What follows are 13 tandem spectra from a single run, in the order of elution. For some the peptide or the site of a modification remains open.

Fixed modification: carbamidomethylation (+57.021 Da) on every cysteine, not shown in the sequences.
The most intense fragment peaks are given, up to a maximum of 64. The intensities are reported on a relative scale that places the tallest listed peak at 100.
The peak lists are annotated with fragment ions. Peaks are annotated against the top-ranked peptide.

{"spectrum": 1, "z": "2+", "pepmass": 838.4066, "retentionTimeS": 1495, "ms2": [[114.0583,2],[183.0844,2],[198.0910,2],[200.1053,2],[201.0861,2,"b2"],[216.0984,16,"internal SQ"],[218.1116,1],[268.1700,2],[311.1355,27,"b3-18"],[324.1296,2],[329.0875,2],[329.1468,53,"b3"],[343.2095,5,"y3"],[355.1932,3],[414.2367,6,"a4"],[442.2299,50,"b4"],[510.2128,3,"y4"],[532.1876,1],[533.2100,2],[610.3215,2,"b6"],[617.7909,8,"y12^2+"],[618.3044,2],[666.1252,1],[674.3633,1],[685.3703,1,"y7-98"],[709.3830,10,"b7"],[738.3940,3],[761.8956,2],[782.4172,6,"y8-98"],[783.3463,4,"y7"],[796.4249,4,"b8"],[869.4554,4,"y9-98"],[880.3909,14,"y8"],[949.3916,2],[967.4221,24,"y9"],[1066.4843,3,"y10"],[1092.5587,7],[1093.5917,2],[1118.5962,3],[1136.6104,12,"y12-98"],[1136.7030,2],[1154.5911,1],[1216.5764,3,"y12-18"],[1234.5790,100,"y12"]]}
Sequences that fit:
1. [+42.0106]-ASQIPAVSPATTS[+79.9663]PAR (prob. 95%)
Backbone bonds with an ion: 9 of 15
Order not fixed by the main ion series: A1-S2, P5-A6, A10-T12, P14-R16

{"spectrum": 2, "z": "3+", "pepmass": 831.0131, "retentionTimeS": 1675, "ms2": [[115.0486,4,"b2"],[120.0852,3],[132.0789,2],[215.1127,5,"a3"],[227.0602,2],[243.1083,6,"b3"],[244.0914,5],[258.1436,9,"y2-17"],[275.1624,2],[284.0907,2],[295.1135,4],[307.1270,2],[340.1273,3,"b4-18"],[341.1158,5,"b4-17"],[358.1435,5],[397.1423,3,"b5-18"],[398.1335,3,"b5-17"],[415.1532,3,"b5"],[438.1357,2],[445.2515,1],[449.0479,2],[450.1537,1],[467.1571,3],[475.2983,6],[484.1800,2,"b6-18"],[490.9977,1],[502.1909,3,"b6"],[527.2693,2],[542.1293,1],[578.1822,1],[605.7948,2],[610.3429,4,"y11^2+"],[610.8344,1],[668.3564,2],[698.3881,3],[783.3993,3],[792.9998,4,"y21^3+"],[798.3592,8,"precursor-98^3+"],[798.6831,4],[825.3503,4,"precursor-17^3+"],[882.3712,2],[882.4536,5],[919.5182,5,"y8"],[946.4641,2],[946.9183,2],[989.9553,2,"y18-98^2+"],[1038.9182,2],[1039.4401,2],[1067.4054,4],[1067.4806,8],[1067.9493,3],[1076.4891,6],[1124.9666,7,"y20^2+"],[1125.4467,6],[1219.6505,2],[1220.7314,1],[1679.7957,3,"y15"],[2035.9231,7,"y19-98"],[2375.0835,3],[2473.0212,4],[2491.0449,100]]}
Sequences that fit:
1. GGQDGSET[+79.9663]DDDDSGRPSFLSIQK (prob. 50%)
2. GGQDGS[+79.9663]ETDDDDSGRPSFLSIQK (prob. 40%)

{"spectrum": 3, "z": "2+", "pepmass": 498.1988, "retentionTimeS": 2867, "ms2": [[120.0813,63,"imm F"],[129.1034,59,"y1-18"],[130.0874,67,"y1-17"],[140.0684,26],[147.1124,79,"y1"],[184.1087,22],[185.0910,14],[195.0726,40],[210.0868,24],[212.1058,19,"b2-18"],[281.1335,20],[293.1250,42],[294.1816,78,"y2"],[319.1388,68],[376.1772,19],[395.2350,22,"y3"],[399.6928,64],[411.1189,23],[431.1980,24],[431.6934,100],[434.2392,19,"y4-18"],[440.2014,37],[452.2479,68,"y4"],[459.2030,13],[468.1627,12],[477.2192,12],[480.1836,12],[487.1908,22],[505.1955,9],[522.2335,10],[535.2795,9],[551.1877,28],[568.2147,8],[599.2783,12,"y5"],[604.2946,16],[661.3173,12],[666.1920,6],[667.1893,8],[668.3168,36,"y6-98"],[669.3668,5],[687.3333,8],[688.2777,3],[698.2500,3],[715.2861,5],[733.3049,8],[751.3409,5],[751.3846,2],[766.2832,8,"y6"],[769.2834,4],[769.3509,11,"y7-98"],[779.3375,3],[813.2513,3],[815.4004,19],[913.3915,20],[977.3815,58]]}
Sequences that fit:
1. QTS[+79.9663]M[+15.9949]GTFK (prob. 95%)
Backbone bonds with an ion: 6 of 7
Order not fixed by the main ion series: Q1-T2

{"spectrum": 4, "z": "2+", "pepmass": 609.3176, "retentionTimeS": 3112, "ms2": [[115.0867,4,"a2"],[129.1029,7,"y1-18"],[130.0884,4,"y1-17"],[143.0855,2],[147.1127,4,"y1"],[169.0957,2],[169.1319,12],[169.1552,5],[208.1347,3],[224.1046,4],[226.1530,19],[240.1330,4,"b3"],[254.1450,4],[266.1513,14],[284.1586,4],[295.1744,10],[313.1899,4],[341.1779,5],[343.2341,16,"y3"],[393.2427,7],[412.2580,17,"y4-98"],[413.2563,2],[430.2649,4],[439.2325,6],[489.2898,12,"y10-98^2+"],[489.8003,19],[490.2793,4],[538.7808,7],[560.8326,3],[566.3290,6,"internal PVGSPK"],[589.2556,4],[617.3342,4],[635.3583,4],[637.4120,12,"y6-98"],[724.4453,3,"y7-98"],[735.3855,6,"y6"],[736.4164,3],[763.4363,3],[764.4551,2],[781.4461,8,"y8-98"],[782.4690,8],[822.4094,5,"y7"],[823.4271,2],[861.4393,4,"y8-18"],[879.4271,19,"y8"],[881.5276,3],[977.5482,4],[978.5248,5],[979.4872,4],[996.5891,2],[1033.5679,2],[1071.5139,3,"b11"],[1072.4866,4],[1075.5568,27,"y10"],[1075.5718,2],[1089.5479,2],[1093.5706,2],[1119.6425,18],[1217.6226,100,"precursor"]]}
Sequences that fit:
1. AAPVGSPKS[+79.9663]PVK (prob. 90%)
2. AAPVGS[+79.9663]PKSPVK (prob. 5%)
Backbone bonds with an ion: 7 of 11
Order not fixed by the main ion series: P7-S9, P10-V11

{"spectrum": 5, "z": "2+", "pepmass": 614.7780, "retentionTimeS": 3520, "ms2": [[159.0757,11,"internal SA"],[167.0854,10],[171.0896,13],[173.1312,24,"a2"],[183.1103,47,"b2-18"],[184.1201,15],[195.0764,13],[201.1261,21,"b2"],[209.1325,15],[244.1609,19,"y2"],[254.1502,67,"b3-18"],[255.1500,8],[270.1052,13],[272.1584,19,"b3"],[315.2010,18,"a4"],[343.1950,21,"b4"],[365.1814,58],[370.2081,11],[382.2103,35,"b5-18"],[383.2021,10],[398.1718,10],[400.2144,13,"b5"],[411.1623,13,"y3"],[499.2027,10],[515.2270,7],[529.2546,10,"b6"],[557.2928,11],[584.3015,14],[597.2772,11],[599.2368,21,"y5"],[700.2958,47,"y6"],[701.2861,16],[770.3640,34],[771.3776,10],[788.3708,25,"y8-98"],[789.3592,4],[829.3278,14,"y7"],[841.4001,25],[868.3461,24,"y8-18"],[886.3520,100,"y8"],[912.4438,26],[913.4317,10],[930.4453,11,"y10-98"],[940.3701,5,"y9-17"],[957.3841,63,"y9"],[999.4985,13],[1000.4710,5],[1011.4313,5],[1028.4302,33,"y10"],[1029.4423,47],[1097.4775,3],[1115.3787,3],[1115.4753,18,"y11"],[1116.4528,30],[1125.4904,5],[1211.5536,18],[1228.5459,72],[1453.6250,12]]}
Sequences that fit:
1. LSAAGETTSS[+79.9663]PK (prob. 95%)
Backbone bonds with an ion: 9 of 11
Order not fixed by the main ion series: T8-S9, P11-K12

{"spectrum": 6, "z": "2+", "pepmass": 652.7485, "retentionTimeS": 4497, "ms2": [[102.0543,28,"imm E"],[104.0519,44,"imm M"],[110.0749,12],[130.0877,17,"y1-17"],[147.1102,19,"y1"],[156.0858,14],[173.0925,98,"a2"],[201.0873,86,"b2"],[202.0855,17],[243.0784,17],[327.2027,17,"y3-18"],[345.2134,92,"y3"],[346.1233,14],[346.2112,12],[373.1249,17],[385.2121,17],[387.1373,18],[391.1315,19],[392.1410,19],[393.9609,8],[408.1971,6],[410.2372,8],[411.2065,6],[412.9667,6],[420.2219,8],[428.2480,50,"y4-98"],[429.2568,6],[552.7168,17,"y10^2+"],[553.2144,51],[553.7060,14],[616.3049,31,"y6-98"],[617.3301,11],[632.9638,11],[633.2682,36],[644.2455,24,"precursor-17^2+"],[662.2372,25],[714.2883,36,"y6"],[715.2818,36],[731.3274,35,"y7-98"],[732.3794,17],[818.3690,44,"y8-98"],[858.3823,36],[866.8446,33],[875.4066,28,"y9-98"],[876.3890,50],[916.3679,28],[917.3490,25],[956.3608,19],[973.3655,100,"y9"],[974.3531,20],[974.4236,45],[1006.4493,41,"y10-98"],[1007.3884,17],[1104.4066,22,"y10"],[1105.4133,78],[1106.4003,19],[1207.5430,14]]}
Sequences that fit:
1. AEMGSDGMT[+79.9663]PTK (prob. 98%)
Backbone bonds with an ion: 5 of 11
Order not fixed by the main ion series: A1-E2, G4-D6, G7-T9, P10-T11

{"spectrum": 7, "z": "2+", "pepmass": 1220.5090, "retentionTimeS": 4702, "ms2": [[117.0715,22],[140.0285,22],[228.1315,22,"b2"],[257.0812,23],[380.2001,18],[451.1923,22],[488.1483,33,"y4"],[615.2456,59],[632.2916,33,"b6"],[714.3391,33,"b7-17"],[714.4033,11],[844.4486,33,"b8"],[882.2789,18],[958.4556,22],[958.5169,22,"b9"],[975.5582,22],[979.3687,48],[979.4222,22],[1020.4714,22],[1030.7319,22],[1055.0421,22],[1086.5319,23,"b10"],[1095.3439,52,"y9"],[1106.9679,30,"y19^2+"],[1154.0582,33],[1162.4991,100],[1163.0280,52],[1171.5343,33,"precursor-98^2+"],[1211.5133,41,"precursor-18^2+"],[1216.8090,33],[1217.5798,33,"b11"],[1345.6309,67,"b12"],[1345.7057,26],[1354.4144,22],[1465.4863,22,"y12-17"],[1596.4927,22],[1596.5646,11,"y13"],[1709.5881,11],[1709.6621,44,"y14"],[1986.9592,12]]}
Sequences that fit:
1. NLEGAFVLNQMQPEHDES[+79.9663]SSQ (prob. 35%)
2. NLEGAFVLNQMQPEHDESS[+79.9663]SQ (prob. 30%)
3. NLEGAFVLNQMQPEHDESSS[+79.9663]Q (prob. 25%)

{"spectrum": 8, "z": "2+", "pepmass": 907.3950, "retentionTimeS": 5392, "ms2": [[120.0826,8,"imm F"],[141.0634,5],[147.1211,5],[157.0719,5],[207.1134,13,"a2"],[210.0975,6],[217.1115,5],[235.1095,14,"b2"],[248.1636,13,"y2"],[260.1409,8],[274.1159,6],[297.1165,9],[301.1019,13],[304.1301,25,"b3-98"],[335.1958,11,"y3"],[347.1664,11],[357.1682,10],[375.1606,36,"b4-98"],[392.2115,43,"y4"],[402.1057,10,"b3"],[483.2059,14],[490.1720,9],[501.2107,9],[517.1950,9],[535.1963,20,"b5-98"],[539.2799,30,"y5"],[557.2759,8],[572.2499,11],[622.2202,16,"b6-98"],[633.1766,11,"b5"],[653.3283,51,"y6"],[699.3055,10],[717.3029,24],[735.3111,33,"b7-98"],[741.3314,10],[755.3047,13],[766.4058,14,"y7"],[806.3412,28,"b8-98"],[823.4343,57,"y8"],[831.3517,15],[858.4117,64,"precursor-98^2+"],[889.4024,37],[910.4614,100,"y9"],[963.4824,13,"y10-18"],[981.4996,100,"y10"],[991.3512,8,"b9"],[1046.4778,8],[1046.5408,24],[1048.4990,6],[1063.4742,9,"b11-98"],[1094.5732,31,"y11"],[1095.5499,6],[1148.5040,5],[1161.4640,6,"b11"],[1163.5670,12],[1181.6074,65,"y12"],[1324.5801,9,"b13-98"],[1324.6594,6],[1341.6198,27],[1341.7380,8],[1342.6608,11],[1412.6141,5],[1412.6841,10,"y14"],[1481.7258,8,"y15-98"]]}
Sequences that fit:
1. SFS[+79.9663]ACSLASGLNFGSTK (prob. 95%)
Backbone bonds with an ion: 13 of 16
Order not fixed by the main ion series: S1-F2, A4-C5, T16-K17

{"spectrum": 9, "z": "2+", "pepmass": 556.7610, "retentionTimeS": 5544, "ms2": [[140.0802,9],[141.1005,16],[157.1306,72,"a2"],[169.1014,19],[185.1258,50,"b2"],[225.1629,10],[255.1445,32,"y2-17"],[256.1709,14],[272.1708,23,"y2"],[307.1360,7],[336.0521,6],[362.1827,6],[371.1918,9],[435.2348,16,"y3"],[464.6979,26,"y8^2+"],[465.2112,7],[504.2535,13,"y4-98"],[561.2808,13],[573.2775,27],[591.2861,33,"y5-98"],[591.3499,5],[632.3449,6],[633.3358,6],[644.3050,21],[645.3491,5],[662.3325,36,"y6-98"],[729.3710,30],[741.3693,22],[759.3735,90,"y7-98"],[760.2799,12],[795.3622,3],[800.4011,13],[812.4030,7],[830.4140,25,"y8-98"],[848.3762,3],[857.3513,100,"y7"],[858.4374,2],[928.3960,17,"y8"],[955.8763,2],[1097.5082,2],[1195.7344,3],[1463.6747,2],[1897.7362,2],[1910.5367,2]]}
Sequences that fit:
1. AIAPASS[+79.9663]YPR (prob. 90%)
2. AIAPAS[+79.9663]SYPR (prob. 5%)
Backbone bonds with an ion: 4 of 9
Order not fixed by the main ion series: A1-I2, P4-S7, P9-R10

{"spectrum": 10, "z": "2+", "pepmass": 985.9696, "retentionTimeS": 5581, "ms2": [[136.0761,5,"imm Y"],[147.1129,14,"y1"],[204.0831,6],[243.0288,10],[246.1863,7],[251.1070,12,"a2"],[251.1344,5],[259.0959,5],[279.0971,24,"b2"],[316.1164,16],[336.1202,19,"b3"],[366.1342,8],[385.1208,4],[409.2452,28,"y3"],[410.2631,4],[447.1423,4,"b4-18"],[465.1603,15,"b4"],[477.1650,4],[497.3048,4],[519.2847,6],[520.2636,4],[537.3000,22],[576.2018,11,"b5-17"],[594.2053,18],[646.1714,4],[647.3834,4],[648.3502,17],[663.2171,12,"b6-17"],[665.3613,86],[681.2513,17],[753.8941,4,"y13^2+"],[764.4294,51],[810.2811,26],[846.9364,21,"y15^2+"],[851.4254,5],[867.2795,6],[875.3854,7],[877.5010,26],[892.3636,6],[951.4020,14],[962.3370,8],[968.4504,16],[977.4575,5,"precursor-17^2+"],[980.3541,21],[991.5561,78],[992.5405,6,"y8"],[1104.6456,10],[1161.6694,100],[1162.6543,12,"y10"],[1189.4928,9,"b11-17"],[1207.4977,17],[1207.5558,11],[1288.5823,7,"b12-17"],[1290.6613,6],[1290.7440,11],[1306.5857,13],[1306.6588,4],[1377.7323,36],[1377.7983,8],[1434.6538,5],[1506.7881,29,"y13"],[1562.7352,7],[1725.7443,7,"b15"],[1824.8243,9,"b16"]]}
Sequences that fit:
1. DYGEQSEGLNIVQEYVK (prob. 95%)
Backbone bonds with an ion: 8 of 16
Order not fixed by the main ion series: D1-Y2, Q5-E7, G8-L9, N10-E14

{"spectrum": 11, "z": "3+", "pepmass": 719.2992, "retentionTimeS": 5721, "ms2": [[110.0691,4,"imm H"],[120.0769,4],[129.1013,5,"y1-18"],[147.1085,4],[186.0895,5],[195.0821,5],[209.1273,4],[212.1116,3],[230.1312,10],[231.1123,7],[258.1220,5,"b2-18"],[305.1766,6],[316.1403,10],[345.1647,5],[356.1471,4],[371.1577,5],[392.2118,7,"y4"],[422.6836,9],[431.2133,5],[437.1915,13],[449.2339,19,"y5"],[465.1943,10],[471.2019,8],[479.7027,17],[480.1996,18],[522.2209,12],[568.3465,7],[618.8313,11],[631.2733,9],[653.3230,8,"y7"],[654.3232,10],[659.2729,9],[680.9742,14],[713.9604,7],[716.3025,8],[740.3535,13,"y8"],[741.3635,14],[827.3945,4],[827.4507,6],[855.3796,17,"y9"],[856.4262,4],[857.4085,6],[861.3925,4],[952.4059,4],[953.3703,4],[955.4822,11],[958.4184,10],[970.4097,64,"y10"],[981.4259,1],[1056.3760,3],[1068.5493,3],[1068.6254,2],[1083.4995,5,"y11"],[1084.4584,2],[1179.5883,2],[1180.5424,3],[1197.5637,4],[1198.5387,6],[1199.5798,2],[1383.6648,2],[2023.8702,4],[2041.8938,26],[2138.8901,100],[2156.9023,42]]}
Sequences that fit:
1. QFS[+79.9663]HGHGQNIDDSGFGSGTK (prob. 90%)
Backbone bonds with an ion: 7 of 19
Order not fixed by the main ion series: Q1-N9, G14-F15, S17-K20

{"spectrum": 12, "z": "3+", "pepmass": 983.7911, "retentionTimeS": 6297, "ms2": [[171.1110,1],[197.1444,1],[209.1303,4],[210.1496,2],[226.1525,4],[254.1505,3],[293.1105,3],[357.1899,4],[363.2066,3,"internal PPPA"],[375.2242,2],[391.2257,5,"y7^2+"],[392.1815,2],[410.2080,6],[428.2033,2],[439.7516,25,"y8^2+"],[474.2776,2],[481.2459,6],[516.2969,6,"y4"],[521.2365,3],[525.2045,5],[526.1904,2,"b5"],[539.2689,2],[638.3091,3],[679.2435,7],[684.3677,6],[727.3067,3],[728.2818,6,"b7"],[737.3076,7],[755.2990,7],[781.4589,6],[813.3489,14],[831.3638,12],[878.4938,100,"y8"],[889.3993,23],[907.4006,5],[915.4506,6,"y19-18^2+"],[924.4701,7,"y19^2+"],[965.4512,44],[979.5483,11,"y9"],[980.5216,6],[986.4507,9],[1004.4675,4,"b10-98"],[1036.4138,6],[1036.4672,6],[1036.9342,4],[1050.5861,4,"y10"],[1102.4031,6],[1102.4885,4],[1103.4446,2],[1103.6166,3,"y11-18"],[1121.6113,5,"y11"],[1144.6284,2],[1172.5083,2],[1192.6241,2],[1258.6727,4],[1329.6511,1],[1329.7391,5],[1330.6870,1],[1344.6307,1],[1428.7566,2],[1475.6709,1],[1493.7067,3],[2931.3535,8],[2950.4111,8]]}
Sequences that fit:
1. S[+79.9663]SSLAAMCTLPGASDDLAAATPPPAPLMR (prob. 60%)
2. SSS[+79.9663]LAAMCTLPGASDDLAAATPPPAPLMR (prob. 20%)
3. SS[+79.9663]SLAAMCTLPGASDDLAAATPPPAPLMR (prob. 10%)

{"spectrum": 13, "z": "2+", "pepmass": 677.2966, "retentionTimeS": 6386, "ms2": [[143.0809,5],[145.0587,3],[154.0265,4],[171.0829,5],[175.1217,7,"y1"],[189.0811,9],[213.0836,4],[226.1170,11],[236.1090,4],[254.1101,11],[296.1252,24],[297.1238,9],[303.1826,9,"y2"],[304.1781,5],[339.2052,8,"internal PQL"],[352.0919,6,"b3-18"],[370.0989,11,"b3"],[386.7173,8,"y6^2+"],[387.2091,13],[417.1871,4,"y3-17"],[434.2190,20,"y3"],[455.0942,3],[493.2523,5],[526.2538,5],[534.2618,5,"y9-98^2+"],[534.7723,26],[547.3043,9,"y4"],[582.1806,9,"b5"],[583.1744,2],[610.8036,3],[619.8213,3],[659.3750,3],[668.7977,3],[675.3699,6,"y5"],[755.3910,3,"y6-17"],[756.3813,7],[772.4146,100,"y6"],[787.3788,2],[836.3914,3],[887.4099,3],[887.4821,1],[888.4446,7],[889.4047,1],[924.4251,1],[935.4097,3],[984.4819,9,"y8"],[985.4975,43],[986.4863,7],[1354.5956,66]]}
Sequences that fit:
1. STT[+79.9663]PDPQLMQR (prob. 60%)
2. S[+79.9663]TTPDPQLMQR (prob. 20%)
3. ST[+79.9663]TPDPQLMQR (prob. 20%)

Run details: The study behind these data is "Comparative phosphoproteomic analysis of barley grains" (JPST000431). The study asks how abscisic acid signalling through protein phosphorylation changes during after-ripening, when barley seed dormancy is lost. Phosphoproteomes of embryos from barley grains were compared. Cleavage enzyme: trypsin. Which instrument? TripleTOF 5600.